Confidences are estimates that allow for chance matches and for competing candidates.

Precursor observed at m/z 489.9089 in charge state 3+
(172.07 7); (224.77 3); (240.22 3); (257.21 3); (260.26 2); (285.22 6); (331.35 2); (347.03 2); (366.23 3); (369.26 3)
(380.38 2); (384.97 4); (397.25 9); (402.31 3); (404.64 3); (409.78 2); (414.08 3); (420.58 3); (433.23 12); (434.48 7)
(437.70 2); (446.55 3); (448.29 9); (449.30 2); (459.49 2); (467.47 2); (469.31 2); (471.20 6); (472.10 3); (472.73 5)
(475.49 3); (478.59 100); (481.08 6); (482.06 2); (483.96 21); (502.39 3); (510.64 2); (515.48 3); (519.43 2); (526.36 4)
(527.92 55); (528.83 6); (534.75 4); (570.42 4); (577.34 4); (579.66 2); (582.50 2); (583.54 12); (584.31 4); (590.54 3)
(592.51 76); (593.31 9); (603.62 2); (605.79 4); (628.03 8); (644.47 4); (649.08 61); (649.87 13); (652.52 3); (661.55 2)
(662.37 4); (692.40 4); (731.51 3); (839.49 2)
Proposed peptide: GNIESKFDEPGFK
Confidence: secure, 99%
Mods: none; Formula: C66H98N16O22; Bond coverage: 7 of 12
Peak assignments:
448.29  y4
577.34  y5
692.40  y6
839.49  y7
527.92  y9^2+
592.51  y10^2+
649.08  y11^2+
433.23  y11^3+
172.07  b2
285.22  b3
583.54  y10-H2O^2+
397.25  b4-NH3
257.21  a3
449.30  y4 13C

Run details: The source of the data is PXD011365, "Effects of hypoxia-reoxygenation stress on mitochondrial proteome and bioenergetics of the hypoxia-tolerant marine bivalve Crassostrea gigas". Organism(s): Magallana gigas. Conditions of this sample: material: gill mitochondria; extract: phosphoprotein-enriched mitochondrial proteins. The protease used was trypsin. Low-resolution MS/MS; allow 0.5 m/z on fragment masses.